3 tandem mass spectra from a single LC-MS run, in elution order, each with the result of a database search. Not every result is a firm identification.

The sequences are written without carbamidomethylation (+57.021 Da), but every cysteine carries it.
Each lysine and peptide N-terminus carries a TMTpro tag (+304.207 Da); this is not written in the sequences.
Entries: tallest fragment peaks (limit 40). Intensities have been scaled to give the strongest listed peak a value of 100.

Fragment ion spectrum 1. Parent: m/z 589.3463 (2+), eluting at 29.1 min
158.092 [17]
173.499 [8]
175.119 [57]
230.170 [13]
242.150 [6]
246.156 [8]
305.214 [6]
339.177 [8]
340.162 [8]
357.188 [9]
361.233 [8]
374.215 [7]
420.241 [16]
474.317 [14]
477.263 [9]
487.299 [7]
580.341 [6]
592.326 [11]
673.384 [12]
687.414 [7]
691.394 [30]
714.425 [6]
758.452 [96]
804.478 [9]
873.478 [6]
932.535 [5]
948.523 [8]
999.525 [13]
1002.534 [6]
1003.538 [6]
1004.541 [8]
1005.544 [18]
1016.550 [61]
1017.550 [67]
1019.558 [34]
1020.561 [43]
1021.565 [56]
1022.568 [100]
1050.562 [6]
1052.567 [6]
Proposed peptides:
  GETIQGLR (medium, 75%)
Peak assignments:
- 175.119: y1
- 687.414: y6
- 592.326: b3
- 158.092: y1-NH3
- 873.478: b6-NH3
- 580.341: prec-H2O++
- 305.214: tag ion

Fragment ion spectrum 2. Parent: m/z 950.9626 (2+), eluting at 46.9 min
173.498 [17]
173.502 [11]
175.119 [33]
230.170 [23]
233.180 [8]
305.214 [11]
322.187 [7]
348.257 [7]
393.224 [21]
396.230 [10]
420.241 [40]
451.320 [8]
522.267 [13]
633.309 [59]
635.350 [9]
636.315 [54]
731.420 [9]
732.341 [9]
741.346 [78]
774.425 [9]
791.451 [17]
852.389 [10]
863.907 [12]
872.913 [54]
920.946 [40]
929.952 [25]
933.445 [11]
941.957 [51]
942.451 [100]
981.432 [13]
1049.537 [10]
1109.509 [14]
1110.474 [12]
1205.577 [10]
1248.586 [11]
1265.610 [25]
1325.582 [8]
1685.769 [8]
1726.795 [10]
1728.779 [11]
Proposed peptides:
  DTDSEEEIREAFR (high, 99%)
Peak assignments:
- 175.119: y1
- 322.187: y2
- 393.224: y3
- 522.267: y4
- 791.451: y6
- 396.230: y6++
- 1049.537: y8
- 1265.610: y10
- 633.309: y10++
- 741.346: y12++
- 420.241: b1
- 636.315: b3
- 852.389: b5
- 981.432: b6
- 1110.474: b7
- 1726.795: b12
- 863.907: b12++
- 774.425: y6-NH3
- 1248.586: y10-NH3
- 732.341: y12-H2O++
- 941.957: prec-H2O++
- 942.451: prec-NH3++
- 305.214: tag ion

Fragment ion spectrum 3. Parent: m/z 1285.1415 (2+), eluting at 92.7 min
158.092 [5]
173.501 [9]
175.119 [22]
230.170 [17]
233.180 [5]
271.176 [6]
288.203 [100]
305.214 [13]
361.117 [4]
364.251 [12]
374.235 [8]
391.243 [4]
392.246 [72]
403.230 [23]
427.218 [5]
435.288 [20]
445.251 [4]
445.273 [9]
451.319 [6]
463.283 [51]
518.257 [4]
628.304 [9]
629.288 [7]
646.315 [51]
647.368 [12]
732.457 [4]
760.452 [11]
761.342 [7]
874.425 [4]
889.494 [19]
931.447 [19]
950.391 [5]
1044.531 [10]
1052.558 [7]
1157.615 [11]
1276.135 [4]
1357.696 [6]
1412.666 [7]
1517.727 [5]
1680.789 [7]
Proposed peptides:
  SAPSLEYCAELLGLDQDDLR (high, 99%)
Peak assignments:
- 175.119: y1
- 288.203: y2
- 403.230: y3
- 518.257: y4
- 646.315: y5
- 761.342: y6
- 874.425: y7
- 931.447: y8
- 1044.531: y9
- 1157.615: y10
- 1357.696: y12
- 1517.727: y13
- 1680.789: y14
- 392.246: b1
- 463.283: b2
- 647.368: b4
- 760.452: b5
- 889.494: b6
- 1052.558: b7
- 1412.666: b10
- 158.092: y1-NH3
- 271.176: y2-NH3
- 628.304: y5-H2O
- 629.288: y5-NH3
- 445.273: b2-H2O
- 364.251: a1
- 435.288: a2
- 732.457: a5
- 1276.135: prec-H2O++
- 361.117: internal CAE
- 427.218: internal PSLE
- 305.214: tag ion

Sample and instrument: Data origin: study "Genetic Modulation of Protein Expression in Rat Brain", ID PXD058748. Biological source: Rattus norvegicus. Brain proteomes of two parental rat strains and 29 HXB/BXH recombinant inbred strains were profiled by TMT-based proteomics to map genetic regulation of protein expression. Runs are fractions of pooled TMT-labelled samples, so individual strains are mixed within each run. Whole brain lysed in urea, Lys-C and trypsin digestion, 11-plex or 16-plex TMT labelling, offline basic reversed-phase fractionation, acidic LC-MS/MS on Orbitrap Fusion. Experimental condition: material: whole brain. Peptides were generated by digestion with trypsin. Instrument and fragmentation method: Orbitrap Fusion, HCD.